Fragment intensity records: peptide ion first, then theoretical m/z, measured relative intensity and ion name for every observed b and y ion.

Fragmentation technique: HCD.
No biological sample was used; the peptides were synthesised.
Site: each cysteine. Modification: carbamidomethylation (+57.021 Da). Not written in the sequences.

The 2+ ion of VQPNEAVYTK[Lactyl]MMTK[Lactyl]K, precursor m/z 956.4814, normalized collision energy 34
147.11, 0.142 "y1"; 228.13, 0.287 "b2"; 347.23, 0.202 "y2"; 448.28, 0.224 "y3"; 579.32, 0.217 "y4";
710.36, 0.281 "y5"; 842.92, 0.131 "y13^2+"; 910.47, 0.223 "y6"; 1011.52, 0.406 "y7"; 1174.58, 1.000 "y8";
1273.65, 0.362 "y9"; 1344.69, 0.351 "y10"; 1473.73, 0.172 "y11"; 1587.78, 0.114 "y12"; 1684.83, 0.299 "y13"

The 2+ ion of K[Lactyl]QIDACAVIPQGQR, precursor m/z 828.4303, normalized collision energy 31
175.12, 0.656 "y1"; 303.18, 0.109 "y2"; 329.18, 0.762 "b2"; 360.20, 0.094 "y3"; 442.27, 0.256 "b3";
479.74, 0.017 "b8^2+"; 488.26, 0.076 "y4"; 557.29, 0.140 "b4"; 585.31, 1.000 "y5"; 607.80, 0.051 "y11^2+";
628.33, 0.463 "b5"; 698.39, 0.656 "y6"; 797.46, 0.097 "y7"; 859.40, 0.048 "b7"; 868.50, 0.257 "y8";
958.47, 0.013 "b8"; 1071.55, 0.004 "b9"; 1296.66, 0.012 "b11"

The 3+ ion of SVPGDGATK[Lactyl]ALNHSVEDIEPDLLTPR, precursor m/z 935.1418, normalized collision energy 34
175.12, 0.258 "y1"; 187.11, 0.124 "b2"; 272.17, 0.167 "y2"; 373.22, 0.100 "y3"; 406.24, 0.065 "y7^2+";
486.30, 0.087 "y4"; 599.39, 0.343 "y5"; 660.83, 0.039 "b13^2+"; 810.92, 0.045 "y14^2+"; 811.47, 1.000 "y7";
940.51, 0.383 "y8"; 960.00, 0.069 "y17^2+"; 1053.59, 0.309 "y9"; 1110.58, 0.144 "y19^2+"; 1168.62, 0.247 "y10";
1174.61, 0.091 "y21^2+"; 1232.12, 0.050 "y22^2+"; 1260.63, 0.138 "y23^2+"; 1297.66, 0.345 "y11"; 1309.16, 0.212 "y24^2+";
1320.65, 0.055 "b13"; 1396.73, 0.208 "y12"; 1483.76, 0.256 "y13"; 1620.82, 0.064 "y14"

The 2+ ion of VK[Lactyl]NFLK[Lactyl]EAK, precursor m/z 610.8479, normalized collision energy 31
147.11, 0.133 "y1"; 218.15, 0.198 "y2"; 300.19, 0.501 "b2"; 337.70, 0.001 "b5^2+"; 347.19, 0.136 "y3";
404.23, 0.001 "y6^2+"; 414.23, 0.147 "b3"; 437.76, 0.008 "b6^2+"; 502.28, 0.001 "b7^2+"; 537.80, 0.001 "b8^2+";
547.31, 0.303 "y4"; 561.30, 0.238 "b4"; 561.31, 0.238 "y8^2+"; 660.39, 0.246 "y5"; 674.39, 0.023 "b5";
807.46, 0.280 "y6"; 874.50, 0.010 "b6"; 921.50, 1.000 "y7"; 1003.55, 0.004 "b7"; 1074.58, 0.002 "b8";
1121.62, 0.186 "y8"

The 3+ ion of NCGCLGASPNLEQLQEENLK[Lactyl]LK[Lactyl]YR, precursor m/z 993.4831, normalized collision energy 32
175.12, 0.936 "y1"; 275.08, 0.053 "b2"; 332.10, 0.265 "b3"; 338.18, 0.760 "y2"; 482.79, 0.106 "y6^2+";
492.13, 0.104 "b4"; 538.30, 1.000 "y3"; 605.22, 0.092 "b5"; 651.38, 0.801 "y4"; 733.28, 0.021 "b7";
851.50, 0.335 "y5"; 853.46, 0.076 "y12^2+"; 964.58, 0.263 "y6"; 1031.40, 0.008 "b10"; 1078.63, 0.390 "y7";
1080.07, 0.050 "y16^2+"; 1123.59, 0.023 "y17^2+"; 1164.53, 0.016 "b20^2+"; 1207.67, 0.465 "y8"; 1221.08, 0.013 "b21^2+";
1336.71, 0.459 "y9"; 1464.77, 0.299 "y10"; 1577.85, 0.151 "y11"; 1705.91, 0.048 "y12"

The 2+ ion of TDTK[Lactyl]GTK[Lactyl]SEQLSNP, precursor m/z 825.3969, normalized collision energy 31
116.07, 1.000 "y1"; 217.08, 0.237 "b2"; 230.11, 0.353 "y2"; 317.15, 0.078 "y3"; 318.13, 0.144 "b3";
430.23, 0.035 "y4"; 518.25, 0.136 "b4"; 546.76, 0.023 "b9^2+"; 575.27, 0.078 "b5"; 676.31, 0.118 "b6";
767.87, 0.019 "b13^2+"; 876.43, 0.132 "b7"; 963.46, 0.028 "b8"; 1092.51, 0.071 "b9"; 1132.55, 0.041 "y10";
1220.56, 0.104 "b10"; 1433.71, 0.003 "y12"

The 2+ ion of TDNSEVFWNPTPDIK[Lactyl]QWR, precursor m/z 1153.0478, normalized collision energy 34
175.12, 0.161 "y1"; 217.08, 0.072 "b2"; 331.12, 0.098 "b3"; 361.20, 0.064 "y2"; 418.16, 0.054 "b4";
489.26, 0.068 "y3"; 547.20, 0.052 "b5"; 646.27, 0.050 "b6"; 689.37, 0.096 "y4"; 802.46, 0.385 "y5";
1014.54, 0.318 "y7"; 1115.58, 0.051 "y8"; 1212.64, 1.000 "y9"; 1326.68, 0.424 "y10"; 1512.76, 0.283 "y11";
1659.83, 0.193 "y12"; 1758.90, 0.053 "y13"

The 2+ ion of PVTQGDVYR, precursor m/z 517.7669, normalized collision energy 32
175.12, 0.102 "y1"; 197.13, 0.404 "b2"; 298.18, 0.114 "b3"; 305.15, 0.002 "y5^2+"; 338.18, 0.037 "y2";
369.18, 0.010 "y6^2+"; 419.71, 0.021 "y7^2+"; 426.23, 0.022 "b4"; 437.25, 0.147 "y3"; 469.24, 0.006 "y8^2+";
552.28, 0.035 "y4"; 598.28, 0.011 "b6"; 609.30, 0.240 "y5"; 697.35, 0.003 "b7"; 737.36, 0.202 "y6";
838.41, 1.000 "y7"; 860.41, 0.005 "b8"; 937.47, 0.211 "y8"